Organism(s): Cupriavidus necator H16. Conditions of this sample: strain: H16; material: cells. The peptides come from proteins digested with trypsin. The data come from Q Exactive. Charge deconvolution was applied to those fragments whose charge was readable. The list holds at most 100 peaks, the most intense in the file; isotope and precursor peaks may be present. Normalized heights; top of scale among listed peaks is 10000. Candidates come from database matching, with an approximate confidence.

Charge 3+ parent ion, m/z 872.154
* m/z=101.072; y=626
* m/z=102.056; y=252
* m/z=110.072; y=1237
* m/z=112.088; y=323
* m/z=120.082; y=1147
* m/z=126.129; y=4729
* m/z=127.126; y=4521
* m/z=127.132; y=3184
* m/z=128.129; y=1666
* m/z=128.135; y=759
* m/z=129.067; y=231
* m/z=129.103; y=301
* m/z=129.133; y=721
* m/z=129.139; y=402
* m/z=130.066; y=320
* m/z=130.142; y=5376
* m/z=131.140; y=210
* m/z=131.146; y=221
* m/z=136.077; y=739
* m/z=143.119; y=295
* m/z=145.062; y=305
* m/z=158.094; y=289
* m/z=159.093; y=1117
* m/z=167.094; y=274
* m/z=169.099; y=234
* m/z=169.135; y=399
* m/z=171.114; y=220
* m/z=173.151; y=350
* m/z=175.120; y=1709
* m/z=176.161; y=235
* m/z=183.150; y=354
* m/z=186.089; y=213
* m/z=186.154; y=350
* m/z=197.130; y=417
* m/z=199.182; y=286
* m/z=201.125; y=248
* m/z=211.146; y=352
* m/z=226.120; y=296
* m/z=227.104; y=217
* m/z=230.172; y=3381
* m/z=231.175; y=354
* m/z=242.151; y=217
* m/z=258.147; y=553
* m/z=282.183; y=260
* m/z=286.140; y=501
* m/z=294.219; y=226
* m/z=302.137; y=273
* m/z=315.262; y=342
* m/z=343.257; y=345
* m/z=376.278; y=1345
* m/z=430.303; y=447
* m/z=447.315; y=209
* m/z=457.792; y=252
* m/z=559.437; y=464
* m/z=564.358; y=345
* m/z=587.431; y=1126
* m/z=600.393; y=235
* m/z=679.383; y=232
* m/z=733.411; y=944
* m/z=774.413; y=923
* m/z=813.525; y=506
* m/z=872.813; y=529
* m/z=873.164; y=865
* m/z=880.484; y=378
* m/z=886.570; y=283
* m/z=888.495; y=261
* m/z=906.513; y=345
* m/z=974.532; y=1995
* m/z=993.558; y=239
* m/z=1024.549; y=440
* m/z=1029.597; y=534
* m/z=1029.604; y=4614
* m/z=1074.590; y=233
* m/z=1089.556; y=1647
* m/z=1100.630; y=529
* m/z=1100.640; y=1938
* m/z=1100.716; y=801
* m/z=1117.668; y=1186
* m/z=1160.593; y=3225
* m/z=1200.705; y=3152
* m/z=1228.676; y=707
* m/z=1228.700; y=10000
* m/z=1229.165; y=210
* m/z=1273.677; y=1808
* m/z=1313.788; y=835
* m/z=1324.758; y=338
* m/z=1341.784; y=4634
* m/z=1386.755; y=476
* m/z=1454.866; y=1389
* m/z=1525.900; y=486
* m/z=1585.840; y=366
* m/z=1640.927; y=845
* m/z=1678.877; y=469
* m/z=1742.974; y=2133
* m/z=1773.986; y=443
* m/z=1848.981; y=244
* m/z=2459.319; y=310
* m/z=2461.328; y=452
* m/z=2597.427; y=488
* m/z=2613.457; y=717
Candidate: (tmt)-K(tmt)PETDAQLIADSITQQLER (99%)
PTMs: a TMT 6/10/11-plex tag on the N-terminus and a TMT 6/10/11-plex tag on K1 | Theoretical neutral mass: 2613.4379 Da | Bonds covered: 12 of 18 | From protein: Small ribosomal subunit protein uS3 (rpsC, Q0K625) | Organism: Cupriavidus necator
Annotation: immonium Q = 101.07 | immonium E = 102.06 | immonium R-NH3 = 112.09 | reporter = 126.13 | reporter = 127.13 | reporter = 127.13 | reporter = 128.13 | reporter = 128.14 | reporter = 129.13 | reporter = 129.14 | reporter = 130.14 | reporter = 131.14 | reporter = 131.15 | y1-NH3 = 158.09 | y1 = 175.12 | SI internal = 201.13 | PE internal = 227.10 | whole tag = 230.17 | whole tag isotope = 231.18 | QL internal = 242.15 | b1^2+ = 294.22 | b4^2+ = 457.79 | a1 = 559.44 | b1 = 587.43 | y6 = 774.41 | b3 = 813.53 | y8 = 974.53 | b5 = 1029.60 | y9 = 1089.56 | b6 = 1100.63 | y10 = 1160.59 | a7 = 1200.71 | b7 = 1228.70 | y11 = 1273.68 | a8 = 1313.79 | b8-NH3 = 1324.76 | b8 = 1341.78 | y12 = 1386.76 | b9 = 1454.87 | b10 = 1525.90 | y14 = 1585.84 | b11 = 1640.93